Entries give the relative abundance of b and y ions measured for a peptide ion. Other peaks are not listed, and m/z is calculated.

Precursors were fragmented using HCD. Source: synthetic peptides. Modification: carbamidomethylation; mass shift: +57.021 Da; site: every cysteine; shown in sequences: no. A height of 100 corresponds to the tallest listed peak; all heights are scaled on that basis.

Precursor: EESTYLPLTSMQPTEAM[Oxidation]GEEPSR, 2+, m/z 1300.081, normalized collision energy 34
-----
175.119, int 17 y1
259.092, int 23 b2
359.204, int 44 y3
488.246, int 13 y4
610.235, int 14 b5
674.296, int 21 y12^2+
674.310, int 21 y6
821.346, int 13 y7
892.383, int 16 y8
1219.526, int 100 y11
1347.584, int 18 y12
1478.625, int 11 y13
1565.657, int 18 y14
1666.705, int 12 y15
1876.842, int 54 y17
-----

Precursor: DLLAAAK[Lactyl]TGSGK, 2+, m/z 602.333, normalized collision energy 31
-----
147.113, int 10 y1
204.134, int 9 y2
229.118, int 100 b2
291.166, int 6 y3
342.202, int 47 b3
348.188, int 19 y4
360.698, int 1 y7^2+
396.217, int 3 y8^2+
413.239, int 18 b4
428.742, int 1 b8^2+
431.735, int 3 y9^2+
449.235, int 27 y5
484.277, int 10 b5
488.277, int 6 y10^2+
555.314, int 2 b6
649.352, int 23 y6
720.389, int 39 y7
791.426, int 65 y8
856.477, int 1 b8
862.463, int 80 y9
975.547, int 19 y10
1000.531, int 1 b10
-----

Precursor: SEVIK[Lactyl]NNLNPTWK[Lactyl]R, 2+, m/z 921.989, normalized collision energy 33
-----
175.119, int 21 y1
217.082, int 74 b2
316.150, int 64 b3
375.235, int 23 y2
429.234, int 8 b4
561.314, int 15 y3
629.350, int 6 b5
662.362, int 6 y4
743.393, int 5 b6
759.415, int 100 y5
857.436, int 4 b7
873.458, int 52 y6
970.520, int 4 b8
986.542, int 24 y7
1084.563, int 3 b9
1100.585, int 30 y8
1214.628, int 71 y9
1414.744, int 46 y10
1527.828, int 12 y11
1626.896, int 2 y12
-----

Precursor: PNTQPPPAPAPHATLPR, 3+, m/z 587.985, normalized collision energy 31
-----
175.119, int 28 y1
193.132, int 1 y3^2+
212.103, int 42 b2
313.151, int 31 b3
347.703, int 7 y6^2+
385.256, int 1 y3
396.230, int 24 y7^2+
441.209, int 38 b4
480.275, int 16 y9^2+
486.303, int 6 y4
515.793, int 2 y10^2+
538.262, int 9 b5
557.341, int 12 y5
564.320, int 19 y11^2+
612.846, int 100 y12^2+
635.315, int 2 b6
661.372, int 57 y13^2+
694.399, int 10 y6
732.367, int 1 b7
791.452, int 26 y7
794.418, int 1 b16^2+
803.405, int 13 b8
862.489, int 4 y8
900.457, int 3 b9
959.542, int 12 y9
971.495, int 4 b10
1030.579, int 6 y10
1127.632, int 22 y11
1224.685, int 2 y12
1321.738, int 1 y13
-----

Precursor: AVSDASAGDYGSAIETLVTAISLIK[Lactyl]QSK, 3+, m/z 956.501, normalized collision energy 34
-----
147.113, int 12 y1
171.113, int 27 b2
181.605, int 2 y3^2+
234.145, int 20 y2
258.145, int 10 b3
362.203, int 39 y3
373.172, int 16 b4
444.209, int 22 b5
531.241, int 14 b6
562.320, int 100 y4
602.278, int 16 b7
659.299, int 5 b8
675.404, int 55 y5
774.326, int 17 b9
788.488, int 39 y6
858.511, int 4 y15^2+
875.520, int 96 y7
937.390, int 12 b10
988.604, int 67 y8
994.411, int 6 b11
1059.641, int 42 y9
1081.443, int 10 b12
1152.480, int 31 b13
1160.688, int 75 y10
1259.757, int 41 y11
1265.564, int 15 b14
1372.841, int 7 y12
1394.607, int 5 b15
1473.889, int 7 y13
1495.655, int 5 b16
1602.931, int 5 y14
1716.015, int 1 y15
-----